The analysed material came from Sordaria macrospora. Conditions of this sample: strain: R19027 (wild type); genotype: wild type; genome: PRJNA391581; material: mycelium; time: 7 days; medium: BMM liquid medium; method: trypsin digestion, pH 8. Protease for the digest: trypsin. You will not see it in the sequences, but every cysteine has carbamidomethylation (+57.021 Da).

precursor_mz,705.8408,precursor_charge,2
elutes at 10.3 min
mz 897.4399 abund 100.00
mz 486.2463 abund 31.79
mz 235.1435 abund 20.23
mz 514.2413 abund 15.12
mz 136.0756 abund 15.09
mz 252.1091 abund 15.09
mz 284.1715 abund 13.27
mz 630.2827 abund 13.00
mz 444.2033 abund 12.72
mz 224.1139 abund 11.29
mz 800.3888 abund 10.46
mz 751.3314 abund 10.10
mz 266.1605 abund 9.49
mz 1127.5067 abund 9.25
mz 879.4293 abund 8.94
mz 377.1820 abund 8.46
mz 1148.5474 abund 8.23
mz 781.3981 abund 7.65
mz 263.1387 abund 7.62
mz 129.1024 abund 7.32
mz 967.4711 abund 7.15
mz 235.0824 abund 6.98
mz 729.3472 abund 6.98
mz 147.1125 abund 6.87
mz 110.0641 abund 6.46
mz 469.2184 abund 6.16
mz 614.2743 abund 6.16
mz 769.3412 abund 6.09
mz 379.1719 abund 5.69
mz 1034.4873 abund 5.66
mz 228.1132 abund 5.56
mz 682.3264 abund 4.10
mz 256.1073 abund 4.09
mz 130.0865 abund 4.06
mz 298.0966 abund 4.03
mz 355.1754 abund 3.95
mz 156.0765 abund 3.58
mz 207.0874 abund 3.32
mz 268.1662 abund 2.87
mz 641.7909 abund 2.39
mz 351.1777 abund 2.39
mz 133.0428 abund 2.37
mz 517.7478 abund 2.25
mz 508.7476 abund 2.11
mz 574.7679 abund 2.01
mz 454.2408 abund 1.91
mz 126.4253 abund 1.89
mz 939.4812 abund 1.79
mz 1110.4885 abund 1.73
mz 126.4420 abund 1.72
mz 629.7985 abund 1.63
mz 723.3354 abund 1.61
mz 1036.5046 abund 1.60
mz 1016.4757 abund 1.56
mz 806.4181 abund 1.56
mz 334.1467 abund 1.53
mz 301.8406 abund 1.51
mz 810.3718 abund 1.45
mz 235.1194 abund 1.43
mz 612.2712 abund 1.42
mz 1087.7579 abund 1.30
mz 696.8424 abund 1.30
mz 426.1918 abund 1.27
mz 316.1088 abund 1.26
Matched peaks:
147.1125 y1
284.1715 y2
444.2033 y3
630.2827 y4
729.3472 y5
800.3888 y6
897.4399 y7
1034.4873 y8
517.7478 y8++
1148.5474 y9
574.7679 y9++
263.1387 b2
377.1820 b3
514.2413 b4
682.3264 b6
781.3981 b7
967.4711 b8
1127.5067 b9
129.1024 y1-H2O
130.0865 y1-NH3
266.1605 y2-H2O
426.1918 y3-H2O
612.2712 y4-H2O
1110.4885 b9-NH3
235.1435 a2
486.2463 a4
939.4812 a8
696.8424 precursor-H2O++
224.1139 int. NH-CO
235.1194 int. HP
252.1091 int. NH
268.1662 int. PAV
298.0966 int. CH
351.1777 int. VNH
454.2408 int. PAVW
614.2743 int. PAVWC
751.3314 int. PAVWCH
133.0428 imm(C(cam))
136.0756 imm(Y)
Putative IDs:
  YVNHPAVWCHK (very strong, 99%)
Molecular formula: C65H91N19O15S
Error: +0.5 ppm
Explained intensity: 82%
Bonds covered: 9 of 10
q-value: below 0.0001
From protein: L-arabinitol 4-dehydrogenase (SMACR_01326, A0A8S8ZWD2)
Location: 140-150
Species: Sordaria macrospora
Order not shown by the fragments: Y1-V2